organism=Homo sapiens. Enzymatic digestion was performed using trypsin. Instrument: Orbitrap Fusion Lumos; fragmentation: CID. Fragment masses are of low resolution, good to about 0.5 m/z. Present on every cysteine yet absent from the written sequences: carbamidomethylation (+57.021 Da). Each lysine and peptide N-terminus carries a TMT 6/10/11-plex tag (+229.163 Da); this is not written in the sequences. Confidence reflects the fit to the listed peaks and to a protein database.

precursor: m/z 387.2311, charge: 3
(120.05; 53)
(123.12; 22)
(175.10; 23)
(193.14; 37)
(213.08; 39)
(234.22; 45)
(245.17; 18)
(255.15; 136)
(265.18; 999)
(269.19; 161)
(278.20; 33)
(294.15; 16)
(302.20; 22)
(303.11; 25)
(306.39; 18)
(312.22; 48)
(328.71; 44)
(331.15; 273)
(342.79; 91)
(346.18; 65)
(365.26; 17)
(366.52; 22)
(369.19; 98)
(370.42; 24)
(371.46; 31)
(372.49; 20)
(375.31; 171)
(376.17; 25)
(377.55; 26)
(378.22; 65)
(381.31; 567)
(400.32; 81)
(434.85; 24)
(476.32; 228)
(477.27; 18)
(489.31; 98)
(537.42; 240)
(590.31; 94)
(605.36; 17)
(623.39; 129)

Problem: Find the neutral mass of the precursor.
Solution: The value is 1158.671 Da, the product of (m/z − 1.00728) and 3.

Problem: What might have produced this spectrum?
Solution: LGHFTTVR (99%)

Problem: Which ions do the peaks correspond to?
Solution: 120.05 -> immonium F | 175.10 -> y1 | 269.19 -> b3(2+) | 312.22 -> y5(2+) | 342.79 -> b4(2+) | 375.31 -> y3 | 376.17 -> y3 13C | 400.32 -> b2 | 476.32 -> y4 | 477.27 -> y4 13C | 537.42 -> b3 | 623.39 -> y5

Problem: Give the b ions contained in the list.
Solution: b2, b3 and b4.

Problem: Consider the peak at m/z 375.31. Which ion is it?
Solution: The peak at m/z 375.31 is y3: the last 3 residues (TVR), charge 1+.

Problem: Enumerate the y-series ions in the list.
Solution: y1, y3, y4 and y5.